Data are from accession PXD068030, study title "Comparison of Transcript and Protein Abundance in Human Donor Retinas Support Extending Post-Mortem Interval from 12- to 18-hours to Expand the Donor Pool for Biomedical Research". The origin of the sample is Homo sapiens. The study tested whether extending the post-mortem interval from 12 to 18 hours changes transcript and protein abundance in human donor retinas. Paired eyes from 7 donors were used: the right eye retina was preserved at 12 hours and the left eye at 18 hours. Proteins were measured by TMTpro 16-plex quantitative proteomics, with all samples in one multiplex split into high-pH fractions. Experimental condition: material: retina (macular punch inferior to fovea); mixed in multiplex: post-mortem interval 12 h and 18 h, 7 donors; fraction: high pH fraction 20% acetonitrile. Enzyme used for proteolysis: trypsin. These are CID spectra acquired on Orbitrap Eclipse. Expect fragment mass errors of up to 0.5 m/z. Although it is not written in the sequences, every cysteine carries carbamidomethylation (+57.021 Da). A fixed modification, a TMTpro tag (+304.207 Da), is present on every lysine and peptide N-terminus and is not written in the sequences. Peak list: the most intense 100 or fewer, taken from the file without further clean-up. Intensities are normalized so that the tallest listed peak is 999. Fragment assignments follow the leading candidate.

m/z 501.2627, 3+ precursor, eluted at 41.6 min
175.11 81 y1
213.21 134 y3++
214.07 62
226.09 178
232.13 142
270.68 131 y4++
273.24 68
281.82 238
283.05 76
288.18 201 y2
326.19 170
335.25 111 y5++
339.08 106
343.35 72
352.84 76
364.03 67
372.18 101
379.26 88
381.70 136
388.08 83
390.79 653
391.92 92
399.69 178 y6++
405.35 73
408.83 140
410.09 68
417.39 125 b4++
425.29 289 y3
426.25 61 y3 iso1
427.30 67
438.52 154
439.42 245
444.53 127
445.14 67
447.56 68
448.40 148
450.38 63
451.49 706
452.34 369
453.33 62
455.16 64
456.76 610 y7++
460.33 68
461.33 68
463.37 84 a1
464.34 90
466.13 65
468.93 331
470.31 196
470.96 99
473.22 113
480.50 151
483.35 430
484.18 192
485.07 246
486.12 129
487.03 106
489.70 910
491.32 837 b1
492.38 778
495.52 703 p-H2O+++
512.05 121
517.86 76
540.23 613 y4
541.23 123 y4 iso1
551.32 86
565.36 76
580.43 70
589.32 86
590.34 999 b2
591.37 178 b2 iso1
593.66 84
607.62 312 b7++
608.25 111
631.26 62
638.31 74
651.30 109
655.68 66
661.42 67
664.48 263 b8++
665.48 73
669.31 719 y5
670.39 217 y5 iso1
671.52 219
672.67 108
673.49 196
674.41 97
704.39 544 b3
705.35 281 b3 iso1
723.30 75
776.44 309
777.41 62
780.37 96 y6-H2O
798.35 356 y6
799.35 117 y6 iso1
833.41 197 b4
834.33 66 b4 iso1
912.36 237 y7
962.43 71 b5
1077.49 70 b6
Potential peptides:
1) WVNEEDHLR - 0.99
Modifications: only the fixed ones; Formula: C60[13C]7H101N17[15N]2O20; Calculated mass: 1500.7646 Da; Precursor error: +1.1 ppm; Bond coverage: 8 of 8; Peptide ends: one end was not made by the enzyme